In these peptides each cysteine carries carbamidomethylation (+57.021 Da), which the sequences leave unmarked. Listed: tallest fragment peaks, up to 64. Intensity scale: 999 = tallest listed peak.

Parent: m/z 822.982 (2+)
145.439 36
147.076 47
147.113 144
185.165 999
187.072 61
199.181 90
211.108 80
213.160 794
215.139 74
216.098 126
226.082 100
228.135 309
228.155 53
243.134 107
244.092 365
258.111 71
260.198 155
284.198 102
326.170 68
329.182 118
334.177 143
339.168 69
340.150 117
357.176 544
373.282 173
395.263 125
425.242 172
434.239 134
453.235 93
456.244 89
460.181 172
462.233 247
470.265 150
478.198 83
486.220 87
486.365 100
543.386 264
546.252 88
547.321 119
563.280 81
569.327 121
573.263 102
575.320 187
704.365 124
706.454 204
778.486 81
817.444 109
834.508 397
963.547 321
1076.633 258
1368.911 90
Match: LVINELEGAYGLLIK
Estimated confidence: 99%
Mods: none
Elemental formula: C77H129N17O22
Monoisotopic mass: 1643.9498 Da
Explained intensity: 69%
Backbone bonds with an ion: 10 of 14
Taxon: Madurella mycetomatis
Measured neutral mass: 1643.949 Da
Order not shown by the fragments: L1-V2, I3-E5, G8-A9
Fragment annotation:
y(1): 147.113
y(2): 260.198
y(3): 373.282
y(4): 486.365
y(5): 543.386
y(6): 706.454
y(8): 834.508
y(9): 963.547
y(10): 1076.633
b(2): 213.160
b(5): 569.327
a(2): 185.165
int(EG): 187.072
int(EL-CO): 215.139
int(NE-CO): 216.098
int(NE-H2O): 226.082
int(IN): 228.135
int(EL): 243.134
int(NE): 244.092
int(EGA): 258.111
int(GLL): 284.198
int(YGL): 334.177
int(INE-H2O): 339.168
int(INE): 357.176
int(VINE): 456.244
int(NELE): 486.220

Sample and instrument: Biological source: Madurella mycetomatis. The proteins were cleaved with trypsin. The spectra come from Q Exactive, and fragmentation was by HCD.